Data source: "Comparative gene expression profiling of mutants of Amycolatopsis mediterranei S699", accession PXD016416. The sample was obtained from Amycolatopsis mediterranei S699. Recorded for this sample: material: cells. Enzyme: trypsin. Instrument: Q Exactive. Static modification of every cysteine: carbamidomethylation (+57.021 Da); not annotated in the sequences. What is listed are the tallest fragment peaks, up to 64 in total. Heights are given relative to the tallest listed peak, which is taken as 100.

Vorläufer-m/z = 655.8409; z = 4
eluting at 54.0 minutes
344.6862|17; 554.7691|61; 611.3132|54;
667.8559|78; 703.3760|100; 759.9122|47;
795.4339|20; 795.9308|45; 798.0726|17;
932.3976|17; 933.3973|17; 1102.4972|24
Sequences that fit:
1) GATNTDRTDVAIALLTGFDDLERR | 90%
Calculated monoisotopic mass: 2619.3253 Da
Precursor mass error: +3.5 ppm
Bond coverage: 8 of 23
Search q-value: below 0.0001
Protein match: biotin--[biotin carboxyl-carrier protein] ligase (RAM_04955, A0A9R0NRS6)
Position in protein: 166-189
Measured neutral mass: 2619.334 Da
Ions assigned:
* 703.3760 = y12 2+
* 667.8559 = y11 2+
* 554.7691 = y9 2+
* 611.3132 = y10 2+
* 759.9122 = y13 2+
* 1102.4972 = b11
* 795.4339 = y14 2+
* 933.3973 = b9 isotope
* 932.3976 = b9
* 344.6862 = y5 2+